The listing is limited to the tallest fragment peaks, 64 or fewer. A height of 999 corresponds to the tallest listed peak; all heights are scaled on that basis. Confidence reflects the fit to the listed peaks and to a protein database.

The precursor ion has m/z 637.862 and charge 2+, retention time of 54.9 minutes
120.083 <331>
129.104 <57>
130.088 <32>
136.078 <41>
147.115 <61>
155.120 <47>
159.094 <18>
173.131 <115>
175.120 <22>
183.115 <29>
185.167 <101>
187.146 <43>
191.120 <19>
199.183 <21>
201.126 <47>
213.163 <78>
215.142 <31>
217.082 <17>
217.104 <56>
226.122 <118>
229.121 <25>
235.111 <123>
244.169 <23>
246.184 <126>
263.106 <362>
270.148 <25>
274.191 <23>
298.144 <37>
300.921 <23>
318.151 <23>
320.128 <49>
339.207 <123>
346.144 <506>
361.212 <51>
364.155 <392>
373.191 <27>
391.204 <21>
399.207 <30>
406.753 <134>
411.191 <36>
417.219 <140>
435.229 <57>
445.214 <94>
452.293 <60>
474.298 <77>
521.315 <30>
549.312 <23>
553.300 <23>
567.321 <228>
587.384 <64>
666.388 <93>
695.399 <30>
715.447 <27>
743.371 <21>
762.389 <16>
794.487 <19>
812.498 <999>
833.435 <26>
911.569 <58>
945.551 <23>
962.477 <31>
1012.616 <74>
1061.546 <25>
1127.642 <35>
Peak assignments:
120.083,Imm-F
129.104,y1-18
130.088,y1-17
147.115,y1
173.131,internal TV-28
183.115,internal TV-18
201.126,internal TV
226.122,internal PQ
229.121,internal LD
235.111,a2
246.184,y2
263.106,b2
339.207,internal PQI
346.144,b3-18
361.212,y3
364.155,b3
406.753,y7^2+
445.214,b4-18
452.293,internal PQIL
474.298,y4
567.321,internal PQILD
587.384,y5
666.388,internal PQILDV
715.447,y6
794.487,y7-18
812.498,y7
911.569,y8
1012.616,y9
1127.642,y10
Proposed sequence: FDTVPQILDVK
Conf.: high
Calculated monoisotopic mass: 1273.6918 Da
Intensity explained: 78%
Cleavages seen: 10 of 10
Precursor neutral mass: 1273.709 Da

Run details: Recorded for this sample: material: bacterial cells; medium: meat simulation medium; time: exponential growth phase. The proteins underwent trypsin digestion. Fragmentation by HCD; spectra measured on Q Exactive HF-X.